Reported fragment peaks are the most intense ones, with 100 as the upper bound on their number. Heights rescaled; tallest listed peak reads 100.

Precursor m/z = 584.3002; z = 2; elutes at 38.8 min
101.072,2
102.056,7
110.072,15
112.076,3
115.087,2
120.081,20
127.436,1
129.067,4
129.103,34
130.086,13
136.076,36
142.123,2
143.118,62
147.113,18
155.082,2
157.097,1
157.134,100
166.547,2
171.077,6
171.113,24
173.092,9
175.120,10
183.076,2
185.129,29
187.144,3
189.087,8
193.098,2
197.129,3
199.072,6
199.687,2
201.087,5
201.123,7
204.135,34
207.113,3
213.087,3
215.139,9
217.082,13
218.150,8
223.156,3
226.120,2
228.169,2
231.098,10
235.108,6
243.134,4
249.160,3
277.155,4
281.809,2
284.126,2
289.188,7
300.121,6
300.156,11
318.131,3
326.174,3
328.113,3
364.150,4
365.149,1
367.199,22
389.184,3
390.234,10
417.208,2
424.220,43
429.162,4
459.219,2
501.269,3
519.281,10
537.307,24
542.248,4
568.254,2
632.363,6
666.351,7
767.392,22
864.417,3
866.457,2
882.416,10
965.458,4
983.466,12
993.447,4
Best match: ALTDTELGYGK (99%)
Modified residues: none | Calculated monoisotopic mass: 1166.5819 Da | Precursor error: +3.4 ppm | Matched intensity: 62% | Bonds covered: 9 of 10 | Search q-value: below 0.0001 | Residues whose order the peaks leave open: A1-L2
Matched peaks: 102.056 -> immonium E, 129.103 -> y1-H2O, 130.086 -> y1-NH3, 136.076 -> immonium Y, 147.113 -> y1, 157.134 -> a2, 185.129 -> b2, 187.144 -> LT-CO internal, 189.087 -> TD-CO internal, 197.129 -> LT-H2O internal, 199.072 -> TD-H2O internal, 204.135 -> y2, 213.087 -> TE-H2O internal, 215.139 -> LT internal, 217.082 -> TD internal, 231.098 -> TE internal, 243.134 -> EL internal, 300.121 -> TDT-H2O internal, 318.131 -> TDT internal, 367.199 -> y3, 424.220 -> y4, 537.307 -> y5, 666.351 -> y6, 767.392 -> y7, 864.417 -> y8-H2O, 882.416 -> y8, 965.458 -> y9-H2O, 983.466 -> y9
Apparently also in the isolation window: AVEAYIETAAK (2+), giving 171.113 -> b2, 218.150 -> y2, 289.188 -> y3, 300.156 -> b3, 390.234 -> y4, 519.281 -> y5, 632.363 -> y6

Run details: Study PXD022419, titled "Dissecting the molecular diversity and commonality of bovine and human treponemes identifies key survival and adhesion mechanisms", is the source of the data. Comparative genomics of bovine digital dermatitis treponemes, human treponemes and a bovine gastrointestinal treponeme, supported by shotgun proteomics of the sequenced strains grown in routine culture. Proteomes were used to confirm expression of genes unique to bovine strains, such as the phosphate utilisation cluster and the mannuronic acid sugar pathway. Recorded for this sample: material: cell pellet. The digesting enzyme was trypsin. The mass spectrometer used for acquisition was Q Exactive.